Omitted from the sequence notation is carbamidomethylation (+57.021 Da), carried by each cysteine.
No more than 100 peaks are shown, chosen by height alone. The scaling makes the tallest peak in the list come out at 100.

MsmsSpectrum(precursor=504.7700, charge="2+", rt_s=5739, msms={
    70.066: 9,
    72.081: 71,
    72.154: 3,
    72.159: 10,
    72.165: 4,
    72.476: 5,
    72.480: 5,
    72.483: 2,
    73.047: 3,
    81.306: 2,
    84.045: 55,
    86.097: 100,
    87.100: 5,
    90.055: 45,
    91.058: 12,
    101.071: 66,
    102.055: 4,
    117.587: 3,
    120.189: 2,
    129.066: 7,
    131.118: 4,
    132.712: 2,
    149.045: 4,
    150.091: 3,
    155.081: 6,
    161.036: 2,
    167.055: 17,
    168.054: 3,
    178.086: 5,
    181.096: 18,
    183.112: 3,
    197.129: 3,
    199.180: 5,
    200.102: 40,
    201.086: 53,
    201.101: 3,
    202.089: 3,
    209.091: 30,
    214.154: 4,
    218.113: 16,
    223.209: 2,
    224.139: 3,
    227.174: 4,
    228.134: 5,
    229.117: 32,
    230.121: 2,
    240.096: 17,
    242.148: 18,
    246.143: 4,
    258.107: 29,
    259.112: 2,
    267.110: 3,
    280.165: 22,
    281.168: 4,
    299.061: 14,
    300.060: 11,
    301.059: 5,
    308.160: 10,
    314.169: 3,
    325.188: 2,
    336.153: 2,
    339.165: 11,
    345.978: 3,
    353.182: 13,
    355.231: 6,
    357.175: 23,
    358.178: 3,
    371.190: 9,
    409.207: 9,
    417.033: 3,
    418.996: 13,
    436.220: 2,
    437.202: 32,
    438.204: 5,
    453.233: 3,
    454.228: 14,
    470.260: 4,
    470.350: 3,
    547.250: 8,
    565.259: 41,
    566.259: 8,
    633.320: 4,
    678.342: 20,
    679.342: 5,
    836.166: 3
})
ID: (-17.03)-QPVEQLLQA
Estimated confidence: 99%
Not ruled out: none found
Molecular formula: C45H73N11O15
Calculated mass: 1007.5288 Da
Matched intensity: 82%
Bond coverage: 7 of 8
Species: Nitrospira moscoviensis
Measured neutral mass: 1007.525 Da
Peak identities: 70.066 Imm-P; 72.081 Imm-V; 84.045 a1; 86.097 Imm-L/I; 87.100 Imm-L/I M+1; 90.055 y1; 101.071 Imm-Q; 102.055 Imm-E; 181.096 a2; 197.129 internal PV; 199.180 internal LL-CO; 200.102 y2-H2O; 201.086 y2-NH3; 202.089 y2-NH3 M+1; 209.091 b2; 214.154 internal QL-CO; 218.113 y2; 227.174 internal LL; 229.117 internal VE; 230.121 internal VE M+1; 240.096 internal EQ-H2O; 242.148 internal QL; 258.107 internal EQ; 259.112 internal EQ M+1; 280.165 a3; 281.168 a3 M+1; 308.160 b3; 314.169 y3-NH3; 339.165 internal VEQ-H2O; 353.182 internal EQL-H2O; 355.231 internal QLL; 357.175 internal VEQ; 358.178 internal VEQ M+1; 371.190 internal EQL; 409.207 a4; 437.202 b4; 438.204 b4 M+1; 454.228 internal PVEQ; 470.260 internal VEQL; 547.250 b5-H2O; 565.259 b5; 566.259 b5 M+1; 678.342 b6; 679.342 b6 M+1

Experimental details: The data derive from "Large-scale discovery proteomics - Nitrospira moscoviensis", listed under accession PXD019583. Sample organism: Nitrospira moscoviensis. Conditions of this sample: run type: fraction series; strain: M-1; genome: NZ_CP011801.1; material: cells; medium: NOB mineral salts medium with nitrite; setting: membrane bioreactor, steady state; extract: soluble protein fraction, high pH reversed-phase fractionated; fraction: high pH fraction 3. Digested with trypsin. Data acquired on Q Exactive.